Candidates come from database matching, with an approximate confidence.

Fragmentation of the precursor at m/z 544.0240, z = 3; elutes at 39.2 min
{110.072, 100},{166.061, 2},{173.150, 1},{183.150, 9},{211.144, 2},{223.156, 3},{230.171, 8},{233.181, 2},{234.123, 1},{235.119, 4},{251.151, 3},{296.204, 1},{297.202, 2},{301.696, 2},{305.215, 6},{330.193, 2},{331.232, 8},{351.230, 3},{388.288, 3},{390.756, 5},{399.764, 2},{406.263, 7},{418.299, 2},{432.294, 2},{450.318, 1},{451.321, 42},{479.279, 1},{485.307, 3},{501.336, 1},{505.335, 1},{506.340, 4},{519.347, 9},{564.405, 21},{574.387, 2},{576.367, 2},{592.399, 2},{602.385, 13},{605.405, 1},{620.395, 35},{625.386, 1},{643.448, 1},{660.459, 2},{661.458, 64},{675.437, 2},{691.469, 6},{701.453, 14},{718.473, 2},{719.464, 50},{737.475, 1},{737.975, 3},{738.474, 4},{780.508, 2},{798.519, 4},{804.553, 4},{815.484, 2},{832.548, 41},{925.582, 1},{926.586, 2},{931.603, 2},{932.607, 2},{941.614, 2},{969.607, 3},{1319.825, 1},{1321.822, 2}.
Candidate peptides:
#1 (+304.21)-TLTVLHPLK(+304.21) (0.99)
Mods: a TMTpro tag on the N-terminus and a TMTpro tag on K9
Chemical formula: C64[13C]14H134N14[15N]4O18
Monoisotopic mass: 1629.0475 Da
Precursor error: +1.7 ppm
Bonds covered: 8 of 8
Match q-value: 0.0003
Source protein: Protein YIPF5 (YIPF5, Q969M3)
Protein positions: 107-115
Order not fixed by the main ion series: none
Ions assigned:
y1	451.321
y2	564.405
y3	661.458
y3^2	331.232
y4	798.519
y4^2	399.764
b1	406.263
b2	519.347
b3	620.395
b4	719.464
b5	832.548
b6	969.607
b6^2	485.307
y3-H2O	643.448
y4-H2O	780.508
b2-H2O	501.336
b3-H2O	602.385
b4-H2O	701.453
a3	592.399
a4	691.469
a5	804.553
a6	941.614
int. PL-CO	183.150
int. PL	211.144
int. LH-CO	223.156
int. HP	235.119
int. LH	251.151
immonium H	110.072
tag ion	305.215

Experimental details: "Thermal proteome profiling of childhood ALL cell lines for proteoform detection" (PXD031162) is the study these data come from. The analysed material came from Homo sapiens. The sample: material: cells; health: childhood B cell precursor acute lymphoblastic leukemia; extract: soluble protein after heat treatment; fraction: 57. Proteins were digested with trypsin. Data were collected with HCD fragmentation on Q Exactive HF.